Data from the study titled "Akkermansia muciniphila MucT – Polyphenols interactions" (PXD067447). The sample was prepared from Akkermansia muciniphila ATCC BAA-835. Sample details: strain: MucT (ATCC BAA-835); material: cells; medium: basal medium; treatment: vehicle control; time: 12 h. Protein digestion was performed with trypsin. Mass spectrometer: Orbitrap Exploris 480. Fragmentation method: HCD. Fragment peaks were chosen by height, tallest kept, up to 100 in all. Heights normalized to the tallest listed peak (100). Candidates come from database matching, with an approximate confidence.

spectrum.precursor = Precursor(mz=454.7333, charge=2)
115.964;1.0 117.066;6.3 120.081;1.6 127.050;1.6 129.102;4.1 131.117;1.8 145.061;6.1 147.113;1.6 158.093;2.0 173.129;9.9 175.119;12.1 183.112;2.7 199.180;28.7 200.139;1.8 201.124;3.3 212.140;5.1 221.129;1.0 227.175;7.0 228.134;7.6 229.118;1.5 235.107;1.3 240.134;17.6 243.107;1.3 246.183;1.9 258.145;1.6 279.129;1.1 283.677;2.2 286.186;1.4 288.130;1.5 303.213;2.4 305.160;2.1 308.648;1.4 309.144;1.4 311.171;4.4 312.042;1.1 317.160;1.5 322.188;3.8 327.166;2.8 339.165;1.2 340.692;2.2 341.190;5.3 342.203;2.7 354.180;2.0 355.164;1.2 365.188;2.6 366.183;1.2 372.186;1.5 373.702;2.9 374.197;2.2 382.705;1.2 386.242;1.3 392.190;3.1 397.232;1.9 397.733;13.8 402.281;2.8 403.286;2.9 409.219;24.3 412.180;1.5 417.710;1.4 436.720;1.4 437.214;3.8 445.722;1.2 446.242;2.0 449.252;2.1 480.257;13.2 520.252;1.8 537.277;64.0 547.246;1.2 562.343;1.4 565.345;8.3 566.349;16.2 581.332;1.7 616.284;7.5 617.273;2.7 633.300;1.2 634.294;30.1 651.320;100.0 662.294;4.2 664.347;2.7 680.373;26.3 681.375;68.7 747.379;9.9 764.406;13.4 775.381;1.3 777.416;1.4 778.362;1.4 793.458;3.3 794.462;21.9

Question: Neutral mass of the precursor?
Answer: 907.452 Da, from (m/z − 1.00728) × 2.

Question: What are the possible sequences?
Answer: GSLNGASFR
Conf.: 99%
Runners-up: nothing close

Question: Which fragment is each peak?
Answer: 117.066 = a2, 120.081 = imm F, 127.050 = b2-H2O, 145.061 = b2, 158.093 = y1-NH3, 173.129 = internal-SL-CO, 175.119 = y1, 183.112 = internal-SL-H2O, 200.139 = internal-LN-CO, 201.124 = internal-SL, 228.134 = internal-LN, 235.107 = internal-SF, 240.134 = b3-H2O, 243.107 = internal-NGA, 258.145 = b3, 305.160 = y2-NH3, 317.160 = y6-H2O²⁺, 322.188 = y2, 354.180 = b4-H2O, 355.164 = b4-NH3, 372.186 = b4, 373.702 = y7-H2O²⁺, 374.197 = y7-NH3²⁺, 382.705 = y7²⁺, 392.190 = y3-NH3, 409.219 = y3, 412.180 = b5-NH3, 417.710 = y8-NH3²⁺, 445.722 = precursor-H2O²⁺, 480.257 = y4, 520.252 = y5-NH3, 537.277 = y5, 634.294 = y6-NH3, 651.320 = y6, 747.379 = y7-NH3, 764.406 = y7
Probable second peptide in the scan: LLDYVKR, 2+, precursor 453.77. Ions: 227.175 = b2, 303.213 = y2, 342.203 = b3, 402.281 = y3, 565.345 = y4, 680.373 = y5, 793.458 = y6